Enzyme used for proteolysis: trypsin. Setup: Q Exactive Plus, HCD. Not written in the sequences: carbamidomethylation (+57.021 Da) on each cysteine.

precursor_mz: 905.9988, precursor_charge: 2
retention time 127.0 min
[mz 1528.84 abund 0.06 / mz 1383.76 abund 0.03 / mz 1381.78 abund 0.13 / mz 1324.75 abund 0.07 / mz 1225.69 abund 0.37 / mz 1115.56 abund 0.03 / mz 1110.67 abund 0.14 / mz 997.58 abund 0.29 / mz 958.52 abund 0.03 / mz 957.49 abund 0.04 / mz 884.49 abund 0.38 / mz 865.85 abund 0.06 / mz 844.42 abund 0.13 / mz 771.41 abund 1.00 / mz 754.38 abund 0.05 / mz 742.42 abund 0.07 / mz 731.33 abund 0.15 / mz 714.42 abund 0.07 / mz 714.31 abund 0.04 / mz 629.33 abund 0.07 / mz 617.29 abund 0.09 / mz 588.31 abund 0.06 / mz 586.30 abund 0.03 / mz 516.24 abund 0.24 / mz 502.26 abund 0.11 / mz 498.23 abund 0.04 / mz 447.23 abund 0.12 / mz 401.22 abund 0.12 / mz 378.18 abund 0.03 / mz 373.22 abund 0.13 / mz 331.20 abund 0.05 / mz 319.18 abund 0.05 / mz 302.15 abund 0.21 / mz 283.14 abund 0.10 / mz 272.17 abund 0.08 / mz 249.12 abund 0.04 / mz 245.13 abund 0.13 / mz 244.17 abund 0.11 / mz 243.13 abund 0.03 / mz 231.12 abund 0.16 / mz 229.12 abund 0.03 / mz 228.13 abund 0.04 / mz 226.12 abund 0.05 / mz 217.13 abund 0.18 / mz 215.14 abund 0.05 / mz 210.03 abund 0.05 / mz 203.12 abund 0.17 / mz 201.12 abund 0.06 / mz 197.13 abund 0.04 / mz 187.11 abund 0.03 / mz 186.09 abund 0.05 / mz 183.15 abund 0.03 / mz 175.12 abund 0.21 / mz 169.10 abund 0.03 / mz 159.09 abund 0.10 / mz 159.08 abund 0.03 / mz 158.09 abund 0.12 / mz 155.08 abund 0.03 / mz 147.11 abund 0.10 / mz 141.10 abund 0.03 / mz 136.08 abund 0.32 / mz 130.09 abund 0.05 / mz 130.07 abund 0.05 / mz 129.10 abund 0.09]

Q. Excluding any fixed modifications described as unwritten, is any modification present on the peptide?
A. No, none.

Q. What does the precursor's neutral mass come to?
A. From (m/z − 1.00728) × 2 we get 1809.983 Da.

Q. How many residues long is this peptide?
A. A total of 18 residues.

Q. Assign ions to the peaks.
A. 175.12 y1 +R, 447.23 y5, 771.41 y8 +PQV, 884.49 y9 +L, 997.58 y10 +L, 1110.67 y11 +L, 1225.69 y12 +D, 1324.75 y13 +V, 1381.78 y14 +G, 1528.84 y15 +F, 186.09 b2 +NA, 283.14 b3 +P, 586.30 b6 +FGV, 754.38 y8-NH3, 158.09 a2, 141.10 int(AP-CO), 159.08 int(SA), 169.10 int(AP), 201.12 int(DL-CO), 217.13 int(PF-CO), 226.12 int(PQ), 228.13 int(QV), 229.12 int(DL), 245.13 int(PF), 302.15 int(PFG), 401.22 int(PFGV), 516.24 int(PFGVD), 629.33 int(PFGVDL)

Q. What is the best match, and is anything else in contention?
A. NAPFGVDLLLPQVGGSAR, probability 0.99